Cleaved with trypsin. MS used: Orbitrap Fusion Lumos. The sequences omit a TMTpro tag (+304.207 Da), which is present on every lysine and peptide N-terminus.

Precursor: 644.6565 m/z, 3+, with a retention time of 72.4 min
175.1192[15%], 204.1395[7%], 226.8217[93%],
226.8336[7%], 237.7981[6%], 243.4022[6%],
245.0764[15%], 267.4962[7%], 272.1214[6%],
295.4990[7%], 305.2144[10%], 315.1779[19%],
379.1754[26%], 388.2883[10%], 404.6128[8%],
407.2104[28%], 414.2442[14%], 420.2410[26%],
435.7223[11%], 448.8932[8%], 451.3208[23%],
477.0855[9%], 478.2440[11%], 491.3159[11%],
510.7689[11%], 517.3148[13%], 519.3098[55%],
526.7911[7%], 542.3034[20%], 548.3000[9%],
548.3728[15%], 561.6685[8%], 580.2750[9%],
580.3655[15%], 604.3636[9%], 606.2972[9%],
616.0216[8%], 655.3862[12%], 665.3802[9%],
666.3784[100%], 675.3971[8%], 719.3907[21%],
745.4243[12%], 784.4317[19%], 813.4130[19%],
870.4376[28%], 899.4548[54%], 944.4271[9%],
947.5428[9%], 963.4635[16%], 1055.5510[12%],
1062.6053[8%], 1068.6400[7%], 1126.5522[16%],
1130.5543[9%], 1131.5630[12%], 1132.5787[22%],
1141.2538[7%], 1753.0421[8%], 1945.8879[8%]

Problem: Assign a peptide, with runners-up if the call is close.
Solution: DVFM[Oxidation]GVDELQVGM[Oxidation]R (very strong, 99%)

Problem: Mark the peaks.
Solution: b3 666.3784 | b2 519.3098 | y8-CH4SO 899.4548 | b5 870.4376 | b1 420.2410 | y3 379.1754 | y6 719.3907 | y5-CH4SO 542.3034 | y7-CH4SO 784.4317 | y3-CH4SO 315.1779 | b4 813.4130 | y8 963.4635 | y1 175.1192 | y4-CH4SO 414.2442 | y10-CH4SO 1055.5510 | y6-CH4SO 655.3862 | a2 491.3159 | y4 478.2440 | whole tag 305.2144 | y5 606.2972

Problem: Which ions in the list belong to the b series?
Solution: b1, b2, b3, b4 and b5.

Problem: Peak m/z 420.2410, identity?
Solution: The identity of the m/z 420.2410 peak is b1: the first residue (D), charge 1+.